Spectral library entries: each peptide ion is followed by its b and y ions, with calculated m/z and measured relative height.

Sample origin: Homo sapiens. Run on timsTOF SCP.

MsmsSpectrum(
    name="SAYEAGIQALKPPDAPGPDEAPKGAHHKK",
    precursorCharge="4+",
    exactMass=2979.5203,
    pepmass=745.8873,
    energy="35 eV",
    peaks=[
    (989.0187,54,"y19++"),
    (924.9712,77,"y18++"),
    (902.5319,48,"y8"),
    (891.4207,34,"b9"),
    (876.4448,36,"y17++"),
    (827.9185,46,"y16++"),
    (770.4050,100,"y15++"),
    (734.8864,76,"y14++"),
    (692.3250,60,"b7"),
    (686.3600,81,"y13++"),
    (677.3842,31,"y6"),
    (620.3627,38,"y5"),
    (615.3299,70,"b12++"),
    (579.2409,72,"b6"),
    (549.3256,34,"y4"),
    (522.2195,56,"b5"),
    (451.7696,97,"y8++"),
    (451.1823,67,"b4"),
    (412.2667,55,"y3"),
    (322.1397,58,"b3"),
    (275.2078,66,"y2")
]
)

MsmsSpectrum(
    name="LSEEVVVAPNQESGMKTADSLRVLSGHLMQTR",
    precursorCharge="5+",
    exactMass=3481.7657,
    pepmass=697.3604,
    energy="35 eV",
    peaks=[
    (1159.0912,42,"y21++"),
    (1094.5699,28,"y20++"),
    (1042.5463,15,"y9"),
    (957.0229,32,"y17++"),
    (929.4622,19,"y8"),
    (900.4459,37,"b17++"),
    (892.9754,59,"y16++"),
    (842.4516,58,"y15++"),
    (842.4301,4,"y7"),
    (827.4509,17,"b8"),
    (806.9330,6,"y14++"),
    (785.4087,12,"y6"),
    (756.4138,10,"b7"),
    (749.4196,27,"y13++"),
    (705.9036,40,"y12++"),
    (657.3454,37,"b6"),
    (649.3615,26,"y11++"),
    (648.3497,61,"y5"),
    (571.3110,37,"y10++"),
    (558.2770,40,"b5"),
    (535.2657,36,"y4"),
    (459.2086,100,"b4"),
    (404.2252,51,"y3"),
    (330.1660,54,"b3"),
    (276.1666,38,"y2"),
    (201.1234,28,"b2")
]
)

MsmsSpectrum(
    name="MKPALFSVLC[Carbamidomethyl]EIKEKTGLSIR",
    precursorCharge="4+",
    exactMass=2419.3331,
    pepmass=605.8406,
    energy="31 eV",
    peaks=[
    (1032.5797,20,"y18++"),
    (997.0612,30,"y17++"),
    (967.0179,40,"b17++"),
    (940.5192,45,"y16++"),
    (903.5258,46,"y8"),
    (874.4855,16,"b8"),
    (866.9849,82,"y15++"),
    (823.4689,66,"y14++"),
    (775.4171,36,"b7"),
    (774.4832,52,"y7"),
    (773.9347,54,"y13++"),
    (759.4146,9,"b13++"),
    (717.3927,38,"y12++"),
    (688.3851,34,"b6"),
    (646.3882,43,"y6"),
    (637.3774,78,"y11++"),
    (574.3038,53,"b10++"),
    (545.3406,55,"y5"),
    (541.3167,49,"b5"),
    (516.3140,38,"y9++"),
    (488.3191,22,"y4"),
    (452.2665,61,"y8++"),
    (428.2326,36,"b4"),
    (388.2122,61,"b7++"),
    (375.2350,70,"y3"),
    (357.1955,100,"b3"),
    (288.2030,35,"y2"),
    (271.1620,34,"b5++"),
    (260.1427,63,"b2")
]
)

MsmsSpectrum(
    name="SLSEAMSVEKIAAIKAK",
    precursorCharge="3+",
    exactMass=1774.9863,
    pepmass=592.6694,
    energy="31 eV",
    peaks=[
    (1157.7252,42,"y11"),
    (971.6248,10,"y9"),
    (842.5822,23,"y8"),
    (788.4424,100,"y15++"),
    (779.9291,18,"b15++"),
    (744.9263,24,"y14++"),
    (715.8816,9,"b14++"),
    (714.4872,40,"y7"),
    (706.3076,33,"b7"),
    (680.4050,27,"y13++"),
    (644.8865,29,"y12++"),
    (619.2756,27,"b6"),
    (601.4032,39,"y6"),
    (579.3663,33,"y11++"),
    (530.3661,21,"y5"),
    (459.3289,4,"y4"),
    (417.1980,31,"b4"),
    (357.7473,26,"y7++"),
    (346.2449,43,"y3"),
    (288.1554,21,"b3"),
    (218.1499,34,"y2")
]
)

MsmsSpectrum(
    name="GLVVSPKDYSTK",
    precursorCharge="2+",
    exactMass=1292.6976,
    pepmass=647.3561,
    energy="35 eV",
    peaks=[
    (1123.5994,41,"y10"),
    (1024.5310,38,"y9"),
    (925.4625,59,"y8"),
    (838.4305,62,"y7"),
    (741.3777,43,"y6"),
    (613.2828,48,"y5"),
    (498.2558,55,"y4"),
    (456.2816,30,"b5"),
    (369.2496,100,"b4"),
    (270.1812,20,"b3")
]
)

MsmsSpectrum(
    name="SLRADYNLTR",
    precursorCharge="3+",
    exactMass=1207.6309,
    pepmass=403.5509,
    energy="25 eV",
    peaks=[
    (852.4210,19,"y7"),
    (820.3948,20,"b7"),
    (706.3519,18,"b6"),
    (666.3569,20,"y5"),
    (561.3067,20,"y9++"),
    (543.2885,100,"b5"),
    (504.7647,38,"y8++"),
    (503.2936,22,"y4"),
    (428.2616,12,"b4"),
    (389.2507,43,"y3"),
    (357.2245,23,"b3"),
    (276.1666,9,"y2")
]
)

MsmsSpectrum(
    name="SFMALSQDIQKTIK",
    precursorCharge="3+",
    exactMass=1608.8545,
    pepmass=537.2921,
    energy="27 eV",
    peaks=[
    (973.5677,43,"y8"),
    (845.5091,17,"y7"),
    (730.4822,33,"y6"),
    (688.3843,63,"y12++"),
    (622.8641,100,"y11++"),
    (617.3981,50,"y5"),
    (587.3455,23,"y10++"),
    (530.8035,28,"y9++"),
    (489.3395,63,"y4"),
    (487.2875,50,"y8++"),
    (437.1853,36,"b4"),
    (361.2445,57,"y3"),
    (235.1077,69,"b2")
]
)

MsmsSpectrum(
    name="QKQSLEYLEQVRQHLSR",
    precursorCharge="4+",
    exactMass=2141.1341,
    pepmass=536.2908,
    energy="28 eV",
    peaks=[
    (835.9523,60,"y13++"),
    (779.4102,29,"y12++"),
    (714.8890,100,"y11++"),
    (714.3781,50,"b6"),
    (640.3525,65,"y5"),
    (633.3573,55,"y10++"),
    (576.8152,69,"y9++"),
    (512.2939,80,"y4"),
    (472.2514,53,"b4"),
    (357.6927,61,"b6++")
]
)

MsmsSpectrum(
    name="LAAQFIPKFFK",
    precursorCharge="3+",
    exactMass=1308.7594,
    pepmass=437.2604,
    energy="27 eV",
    peaks=[
    (926.5499,31,"y7"),
    (666.3973,71,"y5"),
    (569.3446,43,"y4"),
    (531.2925,44,"b5"),
    (527.8079,78,"y8++"),
    (441.2496,100,"y3"),
    (390.2444,94,"y6++"),
    (333.7023,92,"y5++"),
    (294.1812,62,"y2")
]
)

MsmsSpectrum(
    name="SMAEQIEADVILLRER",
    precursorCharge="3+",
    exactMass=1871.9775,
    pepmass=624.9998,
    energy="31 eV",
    peaks=[
    (827.9598,75,"y14++"),
    (799.5148,24,"y6"),
    (792.4412,33,"y13++"),
    (727.9199,63,"y12++"),
    (663.8906,32,"y11++"),
    (607.3486,100,"y10++"),
    (573.3467,20,"y4"),
    (547.2181,31,"b5"),
    (542.8273,68,"y9++"),
    (460.2627,41,"y3"),
    (449.7953,47,"y7++"),
    (419.1595,82,"b4"),
    (400.2610,46,"y6++"),
    (290.1169,37,"b3"),
    (219.0798,6,"b2")
]
)

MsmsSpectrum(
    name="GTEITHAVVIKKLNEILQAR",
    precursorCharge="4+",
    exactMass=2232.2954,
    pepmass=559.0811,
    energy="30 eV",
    peaks=[
    (1084.6473,67,"y9"),
    (956.5524,50,"y8"),
    (843.4683,39,"y7"),
    (809.4152,10,"b8"),
    (798.0038,100,"y14++"),
    (762.4852,22,"y13++"),
    (729.4254,38,"y6"),
    (710.3468,80,"b7"),
    (663.4168,58,"y11++"),
    (639.3097,36,"b6"),
    (606.8748,87,"y10++"),
    (600.3828,43,"y5"),
    (542.8273,44,"y9++"),
    (487.2987,79,"y4"),
    (374.2146,41,"y3")
]
)